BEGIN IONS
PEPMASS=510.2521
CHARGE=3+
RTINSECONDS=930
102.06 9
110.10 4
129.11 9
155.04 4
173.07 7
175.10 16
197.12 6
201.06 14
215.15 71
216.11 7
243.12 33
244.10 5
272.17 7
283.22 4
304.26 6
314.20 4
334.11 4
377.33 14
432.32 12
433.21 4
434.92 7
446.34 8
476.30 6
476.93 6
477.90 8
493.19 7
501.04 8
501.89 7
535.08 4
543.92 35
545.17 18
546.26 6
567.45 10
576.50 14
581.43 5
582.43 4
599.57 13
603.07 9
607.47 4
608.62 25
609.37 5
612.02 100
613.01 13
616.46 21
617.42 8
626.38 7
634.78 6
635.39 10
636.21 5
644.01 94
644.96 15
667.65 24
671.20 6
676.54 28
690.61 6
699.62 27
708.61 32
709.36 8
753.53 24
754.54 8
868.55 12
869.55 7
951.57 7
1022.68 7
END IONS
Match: LEAEAM(+15.99)DHALKER (99%)
Mods: oxidation on M6 | Elemental formula: C63H105N19O23S | Precursor mass error: -0.4 ppm | Share of listed intensity explained: 50% | Protein match: Uncharacterized protein (TGME49_244470, S8GFE9) | Species: Toxoplasma gondii | Observed mass: 1527.734 Da | Stretches of unproven order: A5-M6, A9-L10
Fragment matches: 644.01 = y11++ | 215.15 = a2+ | 543.92 = y9++ | 243.12 = b2+ | 708.61 = y12++ | 699.62 = y12-H2O++ | 608.62 = y10++ | 753.53 = y6+ | 616.46 = y5+ | 175.10 = y1+ | 377.33 = y6++ | 868.55 = y7+ | 432.32 = y3+ | 617.42 = y5+ M+1 | 754.54 = y6+ M+1 | 869.55 = y7+ M+1 | 434.92 = y7++ | 304.26 = y2+ | 110.10 = immonium H | 433.21 = y3+ M+1 | 314.20 = b3+

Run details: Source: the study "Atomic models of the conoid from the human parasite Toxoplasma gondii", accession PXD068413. The sample was sourced from Toxoplasma gondii. Protease used: trypsin. Spectra were acquired on Orbitrap Eclipse. Fragment masses are of low resolution, good to about 0.5 m/z.